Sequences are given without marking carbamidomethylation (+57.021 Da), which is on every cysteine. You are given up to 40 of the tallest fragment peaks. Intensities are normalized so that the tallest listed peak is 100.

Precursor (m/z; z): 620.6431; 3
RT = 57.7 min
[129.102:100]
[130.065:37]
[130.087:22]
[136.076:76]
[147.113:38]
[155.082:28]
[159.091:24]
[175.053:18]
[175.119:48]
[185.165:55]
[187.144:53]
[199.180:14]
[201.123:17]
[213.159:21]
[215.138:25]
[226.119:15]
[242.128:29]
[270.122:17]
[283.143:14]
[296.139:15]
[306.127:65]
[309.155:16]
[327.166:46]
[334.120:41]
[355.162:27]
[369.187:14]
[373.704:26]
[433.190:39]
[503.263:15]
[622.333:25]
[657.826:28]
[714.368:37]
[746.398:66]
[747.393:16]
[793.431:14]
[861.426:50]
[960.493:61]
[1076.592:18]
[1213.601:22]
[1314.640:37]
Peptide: M[Oxidation]WVLTN[Ammonia-loss]GVVDSRPCVK
Certainty: 65%
Not ruled out: MW[Oxidation]VLTN[Ammonia-loss]GVVDSRPCVK [5%]
These differ only in where the modification sits.
Observed mass: 1858.907 Da
Peaks accounted for for the leading candidate: 129.102 (y1-H2O); 746.398 (y6); 306.127 (a2); 960.493 (y8); 185.165 (internal-VL-CO); 187.144 (internal-LT-CO); 861.426 (y7); 334.120 (b2); 433.190 (b3); 147.113 (y1); 1314.640 (y12); 714.368 (y13++); 657.826 (y12++); 355.162 (internal-TN[Ammonia-loss]GV); 373.704 (y6++); 215.138 (internal-LT); 159.091 (imm. W); 130.087 (y1-NH3); 1213.601 (y11); 213.159 (internal-VL); 270.122 (b2-CH4SO); 503.263 (y4)

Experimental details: The specimen is from Dreissena polymorpha. The peptides result from digestion with trypsin. Analysis was carried out on Q Exactive HF.